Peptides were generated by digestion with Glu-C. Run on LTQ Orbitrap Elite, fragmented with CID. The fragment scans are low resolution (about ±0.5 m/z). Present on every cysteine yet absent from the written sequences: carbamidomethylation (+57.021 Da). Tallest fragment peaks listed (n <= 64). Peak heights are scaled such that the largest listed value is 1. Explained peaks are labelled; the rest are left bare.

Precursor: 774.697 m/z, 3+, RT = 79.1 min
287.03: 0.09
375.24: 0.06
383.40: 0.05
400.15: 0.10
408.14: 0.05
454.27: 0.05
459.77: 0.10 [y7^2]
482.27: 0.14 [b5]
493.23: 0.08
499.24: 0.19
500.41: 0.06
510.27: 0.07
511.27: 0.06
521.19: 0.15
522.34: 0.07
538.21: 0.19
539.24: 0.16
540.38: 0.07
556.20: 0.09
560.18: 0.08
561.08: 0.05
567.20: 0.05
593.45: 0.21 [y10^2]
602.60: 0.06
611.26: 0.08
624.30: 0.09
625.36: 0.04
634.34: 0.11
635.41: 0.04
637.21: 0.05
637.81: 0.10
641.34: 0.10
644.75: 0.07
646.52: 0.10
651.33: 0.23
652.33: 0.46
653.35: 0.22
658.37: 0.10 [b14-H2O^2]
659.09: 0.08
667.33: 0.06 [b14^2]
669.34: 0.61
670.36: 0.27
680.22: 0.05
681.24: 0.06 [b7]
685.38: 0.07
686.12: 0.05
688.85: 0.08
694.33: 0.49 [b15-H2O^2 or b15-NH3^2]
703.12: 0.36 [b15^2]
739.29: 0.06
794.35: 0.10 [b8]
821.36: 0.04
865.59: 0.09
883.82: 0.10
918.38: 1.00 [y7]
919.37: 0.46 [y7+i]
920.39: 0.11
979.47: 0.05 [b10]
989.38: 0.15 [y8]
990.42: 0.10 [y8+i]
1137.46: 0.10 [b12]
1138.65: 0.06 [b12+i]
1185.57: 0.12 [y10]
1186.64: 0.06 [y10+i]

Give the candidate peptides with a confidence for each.
SAHADQAIANTGPVAPPYFEHE
ID confidence: 0.99

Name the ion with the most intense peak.
The signal at m/z 918.38 corresponds to y7, namely the last 7 residues (PPYFEHE), charge 1+.